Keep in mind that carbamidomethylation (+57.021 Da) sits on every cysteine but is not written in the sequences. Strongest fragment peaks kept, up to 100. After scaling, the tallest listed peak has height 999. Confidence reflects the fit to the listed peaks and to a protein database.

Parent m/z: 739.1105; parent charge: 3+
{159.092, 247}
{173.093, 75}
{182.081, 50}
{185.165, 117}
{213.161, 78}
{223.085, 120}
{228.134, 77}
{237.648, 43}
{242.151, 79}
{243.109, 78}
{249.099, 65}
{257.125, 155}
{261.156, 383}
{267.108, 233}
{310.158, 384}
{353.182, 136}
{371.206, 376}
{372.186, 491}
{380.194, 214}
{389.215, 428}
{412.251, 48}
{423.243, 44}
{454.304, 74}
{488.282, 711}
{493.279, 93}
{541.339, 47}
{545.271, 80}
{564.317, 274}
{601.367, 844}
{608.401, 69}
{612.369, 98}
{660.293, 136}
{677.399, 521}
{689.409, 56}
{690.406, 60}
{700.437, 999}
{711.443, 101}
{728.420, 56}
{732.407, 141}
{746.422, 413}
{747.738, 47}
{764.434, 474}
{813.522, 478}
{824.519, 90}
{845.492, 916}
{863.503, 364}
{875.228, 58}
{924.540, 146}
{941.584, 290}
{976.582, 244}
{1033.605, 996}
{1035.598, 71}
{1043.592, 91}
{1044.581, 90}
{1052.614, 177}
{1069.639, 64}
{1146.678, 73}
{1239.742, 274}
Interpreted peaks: [(261.156, "y2"), (389.215, "y3"), (488.282, "y4"), (601.367, "y5"), (700.437, "y6"), (813.522, "y7"), (941.584, "y8"), (1069.639, "y9"), (1239.742, "y11"), (267.108, "b2"), (380.194, "b3"), (493.279, "b4"), (564.317, "b5"), (677.399, "b6"), (764.434, "b7"), (863.503, "b8"), (976.582, "b9"), (1033.605, "b10"), (1146.678, "b11"), (371.206, "y3-H2O"), (372.186, "y3-NH3"), (1052.614, "y9-NH3"), (249.099, "b2-H2O"), (746.422, "b7-H2O"), (845.492, "b8-H2O"), (423.243, "b8-H2O^2"), (185.165, "int. VL-CO"), (213.161, "int. VL"), (228.134, "int. VQ"), (242.151, "int. IQ"), (243.109, "int. QN"), (257.125, "int. QQ"), (454.304, "int. QLVL")]
Ranking:
* EHLLALSVLGIQQLVLVQNK, 99%
PTMs: none
Molecular formula: C101H175N27O28
Calculated monoisotopic mass: 2214.3100 Da
Error: -0.1 ppm
Share of listed intensity explained: 81%
Bonds covered: 17 of 19
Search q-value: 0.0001
Order not fixed by the main ion series: E1-H2, N19-K20

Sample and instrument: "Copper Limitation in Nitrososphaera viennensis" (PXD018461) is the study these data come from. Sampled organism(s): Nitrososphaera viennensis EN76. Peptides were generated by digestion with trypsin. Instrument = Q Exactive Plus. Where isotope peaks gave a fragment's charge, it was converted to its singly charged m/z.